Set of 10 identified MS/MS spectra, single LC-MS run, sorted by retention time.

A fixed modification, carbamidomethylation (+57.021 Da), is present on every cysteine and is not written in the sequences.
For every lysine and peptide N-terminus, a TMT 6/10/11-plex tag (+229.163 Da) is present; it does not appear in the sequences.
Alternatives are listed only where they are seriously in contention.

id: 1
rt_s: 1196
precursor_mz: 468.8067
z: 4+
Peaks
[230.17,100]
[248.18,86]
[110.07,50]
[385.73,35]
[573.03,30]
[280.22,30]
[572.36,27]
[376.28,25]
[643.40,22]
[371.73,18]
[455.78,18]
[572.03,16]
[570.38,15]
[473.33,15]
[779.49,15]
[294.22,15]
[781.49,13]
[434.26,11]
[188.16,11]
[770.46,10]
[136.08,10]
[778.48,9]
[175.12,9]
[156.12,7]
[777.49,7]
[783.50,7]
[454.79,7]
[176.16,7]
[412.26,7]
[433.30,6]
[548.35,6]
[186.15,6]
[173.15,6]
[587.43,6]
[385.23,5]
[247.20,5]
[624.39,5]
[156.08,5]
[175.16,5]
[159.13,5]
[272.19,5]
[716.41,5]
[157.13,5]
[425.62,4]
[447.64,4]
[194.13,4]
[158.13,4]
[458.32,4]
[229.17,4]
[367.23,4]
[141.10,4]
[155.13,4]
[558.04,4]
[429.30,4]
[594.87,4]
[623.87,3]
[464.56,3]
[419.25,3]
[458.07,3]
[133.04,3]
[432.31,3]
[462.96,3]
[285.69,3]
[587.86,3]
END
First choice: KPSSSKPPK
How sure: 0.90
PTMs: only the fixed ones | Precursor mass error: -2.1 ppm | Source protein: Transmembrane protein 214 (TMEM214, I3JDL1) | Protein positions: 86-94
Matched peaks: {"230.17": "cleaved tag", "376.28": "y1", "643.40": "y8^2", "570.38": "y3", "473.33": "y2", "294.22": "b1^2", "587.43": "b1", "594.87": "y7^2", "285.69": "y3^2"}

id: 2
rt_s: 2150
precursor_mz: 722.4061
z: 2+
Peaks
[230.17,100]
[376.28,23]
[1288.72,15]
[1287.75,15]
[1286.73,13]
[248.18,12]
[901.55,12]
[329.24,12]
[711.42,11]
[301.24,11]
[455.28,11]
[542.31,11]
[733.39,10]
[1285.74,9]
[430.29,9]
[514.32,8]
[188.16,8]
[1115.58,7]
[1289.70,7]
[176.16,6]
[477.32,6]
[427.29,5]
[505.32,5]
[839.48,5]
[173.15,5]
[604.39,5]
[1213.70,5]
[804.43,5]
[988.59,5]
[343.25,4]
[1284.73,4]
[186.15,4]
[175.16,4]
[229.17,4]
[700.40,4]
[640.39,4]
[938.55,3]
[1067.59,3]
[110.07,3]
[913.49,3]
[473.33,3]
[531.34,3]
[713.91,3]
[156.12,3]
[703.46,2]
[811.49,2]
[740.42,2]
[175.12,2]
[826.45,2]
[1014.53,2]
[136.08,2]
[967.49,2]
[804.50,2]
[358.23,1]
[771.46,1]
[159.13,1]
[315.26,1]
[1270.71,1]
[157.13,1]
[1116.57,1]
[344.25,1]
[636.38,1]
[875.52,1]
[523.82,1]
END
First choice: VTTSDAYTK
How sure: 0.99
PTMs: only the fixed ones | Precursor mass error: -3.2 ppm | Source protein: Tripartite motif containing 105 (trim105, A0A669BRK0) | Protein positions: 85-93
Matched peaks: {"230.17": "cleaved tag", "376.28": "y1", "329.24": "b1", "711.42": "y4", "301.24": "a1", "733.39": "b5", "430.29": "b2", "1115.58": "y8", "477.32": "y2", "804.43": "b6", "640.39": "y3", "913.49": "y6", "531.34": "b3", "826.45": "y5", "1014.53": "y7", "136.08": "Imm-Y", "967.49": "b7"}

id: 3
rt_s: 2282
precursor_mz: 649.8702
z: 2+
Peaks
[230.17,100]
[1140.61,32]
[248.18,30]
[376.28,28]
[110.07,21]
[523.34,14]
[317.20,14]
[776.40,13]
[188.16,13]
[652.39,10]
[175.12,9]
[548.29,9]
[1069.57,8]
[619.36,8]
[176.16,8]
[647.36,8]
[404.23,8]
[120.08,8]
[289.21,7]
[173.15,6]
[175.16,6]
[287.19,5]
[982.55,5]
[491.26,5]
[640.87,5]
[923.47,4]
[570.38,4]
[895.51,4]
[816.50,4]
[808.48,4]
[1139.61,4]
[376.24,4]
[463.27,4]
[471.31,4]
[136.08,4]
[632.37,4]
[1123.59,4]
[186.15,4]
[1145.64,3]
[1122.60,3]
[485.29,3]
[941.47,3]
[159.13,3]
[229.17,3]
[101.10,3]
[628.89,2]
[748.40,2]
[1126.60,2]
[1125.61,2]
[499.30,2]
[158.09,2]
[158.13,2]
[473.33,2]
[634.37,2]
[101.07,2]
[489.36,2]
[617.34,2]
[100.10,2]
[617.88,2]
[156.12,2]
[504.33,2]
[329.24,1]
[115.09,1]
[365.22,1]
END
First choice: SSSGVEFK
How sure: 0.99
PTMs: only the fixed ones | Precursor mass error: -1.9 ppm | Source protein: Non-selective voltage-gated ion channel VDAC2 (VDAC2, A0A669DNM2) | Protein positions: 55-62
Matched peaks: {"230.17": "cleaved tag", "376.28": "y1", "523.34": "y2", "317.20": "b1", "776.40": "b6", "652.39": "y3", "548.29": "b4", "619.36": "a5", "647.36": "b5", "404.23": "b2", "120.08": "Imm-F", "289.21": "a1", "982.55": "y7", "491.26": "b3", "640.87": "prec-18^2", "923.47": "b7", "895.51": "y6", "808.48": "y5", "376.24": "a2", "463.27": "a3", "748.40": "a6", "634.37": "y3-18"}

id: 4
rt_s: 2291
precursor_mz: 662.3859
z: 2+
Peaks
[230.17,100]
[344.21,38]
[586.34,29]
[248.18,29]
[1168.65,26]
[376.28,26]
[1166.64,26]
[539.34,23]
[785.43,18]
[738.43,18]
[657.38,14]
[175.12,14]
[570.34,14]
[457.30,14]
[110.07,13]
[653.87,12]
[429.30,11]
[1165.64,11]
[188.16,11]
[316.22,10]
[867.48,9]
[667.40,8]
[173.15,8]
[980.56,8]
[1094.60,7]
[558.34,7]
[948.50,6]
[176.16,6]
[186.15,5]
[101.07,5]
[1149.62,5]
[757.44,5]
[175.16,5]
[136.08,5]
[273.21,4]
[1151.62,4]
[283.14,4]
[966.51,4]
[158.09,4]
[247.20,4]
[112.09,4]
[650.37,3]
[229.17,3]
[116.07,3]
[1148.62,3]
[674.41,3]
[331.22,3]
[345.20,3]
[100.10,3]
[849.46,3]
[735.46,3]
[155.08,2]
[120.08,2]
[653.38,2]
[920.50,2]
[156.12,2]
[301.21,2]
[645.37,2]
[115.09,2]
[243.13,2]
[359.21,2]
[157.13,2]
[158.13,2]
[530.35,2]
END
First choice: NLEAQYK
How sure: 0.99
PTMs: only the fixed ones | Precursor mass error: -2.1 ppm | Source protein: Septin (LOC100710644, I3JXS6) | Protein positions: 392-398
Matched peaks: {"230.17": "cleaved tag", "344.21": "b1", "586.34": "b3", "376.28": "y1", "539.34": "y2", "785.43": "b5", "738.43": "y4", "657.38": "b4", "457.30": "b2", "653.87": "prec-17^2", "429.30": "a2", "316.22": "a1", "867.48": "y5", "667.40": "y3", "980.56": "y6", "558.34": "a3", "948.50": "b6", "101.07": "Imm-Q", "757.44": "a5", "136.08": "Imm-Y", "650.37": "y3-17", "849.46": "y5-18", "653.38": "prec-18^2", "920.50": "a6", "243.13": "internal LE"}

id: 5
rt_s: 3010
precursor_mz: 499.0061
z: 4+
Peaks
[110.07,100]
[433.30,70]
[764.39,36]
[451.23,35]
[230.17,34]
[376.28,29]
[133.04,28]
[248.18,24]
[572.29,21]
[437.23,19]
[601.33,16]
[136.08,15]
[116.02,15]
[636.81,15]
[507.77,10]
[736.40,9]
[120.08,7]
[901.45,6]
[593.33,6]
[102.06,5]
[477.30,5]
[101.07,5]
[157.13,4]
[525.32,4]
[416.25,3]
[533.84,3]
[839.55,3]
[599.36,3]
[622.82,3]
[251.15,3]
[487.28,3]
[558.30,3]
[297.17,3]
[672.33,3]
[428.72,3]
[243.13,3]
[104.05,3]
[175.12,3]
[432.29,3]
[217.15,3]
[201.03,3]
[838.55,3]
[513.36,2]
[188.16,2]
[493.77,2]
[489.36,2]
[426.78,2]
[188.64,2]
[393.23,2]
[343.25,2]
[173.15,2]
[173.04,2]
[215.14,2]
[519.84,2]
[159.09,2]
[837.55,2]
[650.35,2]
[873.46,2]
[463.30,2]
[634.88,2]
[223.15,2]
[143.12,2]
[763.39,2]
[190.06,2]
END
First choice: WANYHLEEAGCGK
How sure: 0.99
PTMs: only the fixed ones | Precursor mass error: +1.2 ppm | Source protein: Lymphocyte cytosolic protein 1 (L-plastin) (LCP1, A0A669DPK6) | Protein positions: 269-281
Matched peaks: {"110.07": "Imm-H", "433.30": "y2", "764.39": "b4", "451.23": "b5^2", "230.17": "cleaved tag", "376.28": "y1", "133.04": "Imm-C(cam)", "572.29": "b7^2", "601.33": "b3", "136.08": "Imm-Y", "636.81": "b8^2", "507.77": "b6^2", "736.40": "a4", "901.45": "b5", "593.33": "y3", "102.06": "Imm-E", "416.25": "b1", "251.15": "internal HL", "487.28": "b2", "297.17": "y3^2", "672.33": "b9^2", "243.13": "internal LE", "217.15": "y2^2", "188.64": "y1^2", "215.14": "internal LE-28", "159.09": "Imm-W", "650.35": "y4", "873.46": "a5", "223.15": "internal HL-28"}

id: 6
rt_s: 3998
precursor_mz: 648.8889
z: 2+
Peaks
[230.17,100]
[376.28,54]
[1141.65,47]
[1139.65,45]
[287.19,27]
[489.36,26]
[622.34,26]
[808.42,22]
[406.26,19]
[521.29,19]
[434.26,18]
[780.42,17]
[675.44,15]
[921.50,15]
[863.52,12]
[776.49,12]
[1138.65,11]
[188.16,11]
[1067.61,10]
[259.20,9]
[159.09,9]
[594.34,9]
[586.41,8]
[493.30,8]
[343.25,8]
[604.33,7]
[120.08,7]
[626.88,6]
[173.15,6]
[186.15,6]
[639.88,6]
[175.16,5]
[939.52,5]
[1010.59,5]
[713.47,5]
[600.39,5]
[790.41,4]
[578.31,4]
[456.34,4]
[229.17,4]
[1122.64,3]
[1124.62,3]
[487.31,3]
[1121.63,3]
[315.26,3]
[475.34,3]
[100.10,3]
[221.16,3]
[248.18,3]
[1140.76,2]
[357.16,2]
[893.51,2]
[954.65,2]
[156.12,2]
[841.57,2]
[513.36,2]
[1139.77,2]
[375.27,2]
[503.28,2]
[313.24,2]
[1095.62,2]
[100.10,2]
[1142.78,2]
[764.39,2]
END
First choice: GFSTWLK
How sure: 0.99
PTMs: only the fixed ones | Precursor mass error: -0.9 ppm
Matched peaks: {"230.17": "cleaved tag", "376.28": "y1", "287.19": "b1", "489.36": "y2", "622.34": "b4", "808.42": "b5", "406.26": "a2", "521.29": "b3", "434.26": "b2", "780.42": "a5", "675.44": "y3", "921.50": "b6", "863.52": "y5", "776.49": "y4", "259.20": "a1", "159.09": "Imm-W", "594.34": "a4", "493.30": "a3", "604.33": "b4-18", "120.08": "Imm-F", "639.88": "prec-18^2", "1010.59": "y6", "790.41": "b5-18", "893.51": "a6", "503.28": "b3-18"}

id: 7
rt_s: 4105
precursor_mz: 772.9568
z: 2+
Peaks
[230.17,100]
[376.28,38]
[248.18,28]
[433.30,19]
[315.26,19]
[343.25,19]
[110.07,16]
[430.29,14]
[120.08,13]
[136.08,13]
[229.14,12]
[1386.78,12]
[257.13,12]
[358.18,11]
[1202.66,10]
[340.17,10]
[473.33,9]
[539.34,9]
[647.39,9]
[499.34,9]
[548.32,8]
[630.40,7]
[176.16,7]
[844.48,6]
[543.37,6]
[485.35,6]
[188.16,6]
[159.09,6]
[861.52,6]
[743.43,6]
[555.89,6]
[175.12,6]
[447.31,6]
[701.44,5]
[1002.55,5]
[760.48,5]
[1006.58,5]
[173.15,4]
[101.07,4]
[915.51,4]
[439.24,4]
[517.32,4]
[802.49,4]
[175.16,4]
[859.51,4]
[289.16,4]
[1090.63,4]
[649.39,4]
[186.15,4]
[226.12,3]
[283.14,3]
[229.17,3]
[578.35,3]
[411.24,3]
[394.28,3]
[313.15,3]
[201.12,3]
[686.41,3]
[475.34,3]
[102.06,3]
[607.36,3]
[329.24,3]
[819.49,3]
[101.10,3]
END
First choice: ISLSATGFYK
How sure: 0.99
PTMs: only the fixed ones | Precursor mass error: -1.6 ppm
Matched peaks: {"230.17": "cleaved tag", "376.28": "y1", "315.26": "a1", "343.25": "b1", "430.29": "b2", "120.08": "Imm-F", "136.08": "Imm-Y", "1202.66": "y9", "539.34": "y2", "630.40": "b4", "844.48": "y5", "543.37": "b3", "743.43": "y4", "701.44": "b5", "1002.55": "y7", "1006.58": "b8", "915.51": "y6", "802.49": "b6", "859.51": "b7", "686.41": "y3"}

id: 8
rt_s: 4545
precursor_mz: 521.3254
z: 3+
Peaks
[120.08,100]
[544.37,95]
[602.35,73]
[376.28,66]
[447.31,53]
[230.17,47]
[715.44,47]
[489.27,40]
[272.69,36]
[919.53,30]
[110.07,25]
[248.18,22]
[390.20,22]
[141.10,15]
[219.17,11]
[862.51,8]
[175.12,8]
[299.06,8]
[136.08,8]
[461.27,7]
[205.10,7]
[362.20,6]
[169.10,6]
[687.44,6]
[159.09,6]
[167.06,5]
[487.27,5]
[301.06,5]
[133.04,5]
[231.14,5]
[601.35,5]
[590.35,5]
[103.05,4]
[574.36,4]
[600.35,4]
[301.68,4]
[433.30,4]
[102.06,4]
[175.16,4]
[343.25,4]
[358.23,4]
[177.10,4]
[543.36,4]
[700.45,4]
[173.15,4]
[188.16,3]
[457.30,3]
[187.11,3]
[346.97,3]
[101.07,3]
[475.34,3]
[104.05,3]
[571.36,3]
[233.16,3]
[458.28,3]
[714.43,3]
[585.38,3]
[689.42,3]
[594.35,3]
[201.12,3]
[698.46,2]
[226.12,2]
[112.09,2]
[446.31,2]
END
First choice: CVLIFGVPAK
How sure: 0.99
PTMs: only the fixed ones | Precursor mass error: +4.9 ppm | Source protein: Multifunctional fusion protein (LOC100699899, I3K4Z7) | Protein positions: 77-86
Matched peaks: {"120.08": "Imm-F", "544.37": "y3", "602.35": "b3", "376.28": "y1", "447.31": "y2", "230.17": "cleaved tag", "715.44": "b4", "489.27": "b2", "272.69": "y3^2", "919.53": "b6", "390.20": "b1", "141.10": "internal PA-28", "862.51": "b5", "461.27": "a2", "205.10": "internal FG", "362.20": "a1", "169.10": "internal PA", "687.44": "a4", "133.04": "Imm-C(cam)", "574.36": "a3", "177.10": "internal FG-28", "700.45": "y5"}

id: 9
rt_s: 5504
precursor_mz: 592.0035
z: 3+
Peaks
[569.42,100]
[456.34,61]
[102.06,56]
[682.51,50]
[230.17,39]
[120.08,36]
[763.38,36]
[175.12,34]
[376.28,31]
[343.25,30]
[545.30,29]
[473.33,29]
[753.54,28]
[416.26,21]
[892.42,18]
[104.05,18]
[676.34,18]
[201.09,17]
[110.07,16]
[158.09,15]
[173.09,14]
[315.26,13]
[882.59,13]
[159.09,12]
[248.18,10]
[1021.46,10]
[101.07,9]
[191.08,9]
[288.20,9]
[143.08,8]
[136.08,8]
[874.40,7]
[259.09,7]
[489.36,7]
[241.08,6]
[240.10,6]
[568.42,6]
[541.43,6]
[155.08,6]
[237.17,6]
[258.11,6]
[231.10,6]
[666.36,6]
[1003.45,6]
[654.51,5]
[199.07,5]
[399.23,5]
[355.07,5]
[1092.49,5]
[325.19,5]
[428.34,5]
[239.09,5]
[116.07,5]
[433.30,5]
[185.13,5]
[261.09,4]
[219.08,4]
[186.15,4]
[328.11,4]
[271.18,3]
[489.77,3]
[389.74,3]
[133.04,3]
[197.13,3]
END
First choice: LLLLAEESMEQLR
How sure: 0.99
PTMs: only the fixed ones | Precursor mass error: -1.3 ppm | Source protein: Desmoplakin a (DSP, I3JTG4) | Protein positions: 122-134
Matched peaks: {"569.42": "b3", "456.34": "b2", "102.06": "Imm-E", "682.51": "b4", "230.17": "cleaved tag", "763.38": "y6", "175.12": "y1", "343.25": "b1", "545.30": "y4", "753.54": "b5", "416.26": "y3", "892.42": "y7", "104.05": "Imm-M", "676.34": "y5", "201.09": "internal AE", "158.09": "y1-17", "173.09": "internal AE-28", "315.26": "a1", "882.59": "b6", "1021.46": "y8", "101.07": "Imm-Q", "191.08": "internal SM-28", "288.20": "y2", "874.40": "y7-18", "259.09": "internal EE", "241.08": "internal EE-18", "240.10": "internal EQ-18", "541.43": "a3", "258.11": "internal EQ", "231.10": "internal EE-28", "1003.45": "y8-18", "654.51": "a4", "399.23": "y3-17", "1092.49": "y9", "428.34": "a2", "185.13": "internal LA", "261.09": "internal ME", "219.08": "internal SM", "271.18": "y2-17"}

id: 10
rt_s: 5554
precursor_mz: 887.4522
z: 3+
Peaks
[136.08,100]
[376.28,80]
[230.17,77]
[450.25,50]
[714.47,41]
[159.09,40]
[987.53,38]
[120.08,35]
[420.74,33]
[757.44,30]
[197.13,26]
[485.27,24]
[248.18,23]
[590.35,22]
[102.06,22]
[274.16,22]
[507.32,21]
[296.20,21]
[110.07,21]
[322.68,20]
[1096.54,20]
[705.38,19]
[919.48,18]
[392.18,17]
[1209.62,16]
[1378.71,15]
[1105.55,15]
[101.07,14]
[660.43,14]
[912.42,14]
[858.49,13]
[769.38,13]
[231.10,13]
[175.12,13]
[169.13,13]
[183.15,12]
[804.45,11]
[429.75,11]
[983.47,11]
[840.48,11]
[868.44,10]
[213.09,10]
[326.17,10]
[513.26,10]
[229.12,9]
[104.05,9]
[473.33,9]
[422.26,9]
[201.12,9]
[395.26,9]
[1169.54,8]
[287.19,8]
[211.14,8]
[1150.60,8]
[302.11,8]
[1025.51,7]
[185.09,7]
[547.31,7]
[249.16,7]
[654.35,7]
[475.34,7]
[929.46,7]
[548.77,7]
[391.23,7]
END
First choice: GYPPLTEYLDIWDVDM[+15.9949]MK
How sure: 0.98
PTMs: oxidation on M16 | Precursor mass error: +1.1 ppm | Source protein: protein-glutamine gamma-glutamyltransferase (f13a1b, I3K585) | Protein positions: 57-74
Matched peaks: {"136.08": "Imm-Y", "376.28": "y1", "230.17": "cleaved tag", "450.25": "b2", "159.09": "Imm-W", "987.53": "b7", "757.44": "b5", "590.35": "y3-64", "102.06": "Imm-E", "507.32": "y2", "705.38": "y4-64", "919.48": "y6-64", "392.18": "internal YLD", "1378.71": "b10", "1105.55": "y7-64", "858.49": "b6", "769.38": "y4", "804.45": "y5-64", "983.47": "y6", "840.48": "b6-18", "868.44": "y5", "104.05": "Imm-M", "422.26": "a2", "1169.54": "y7", "287.19": "b1", "1150.60": "b8", "547.31": "b3", "654.35": "y3"}

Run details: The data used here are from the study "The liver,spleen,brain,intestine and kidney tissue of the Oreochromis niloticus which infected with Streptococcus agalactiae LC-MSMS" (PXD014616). This one is from Oreochromis niloticus niloticus. Experimental condition: fraction: 10. For digestion, trypsin was used. Fragmentation by HCD; spectra measured on Q Exactive.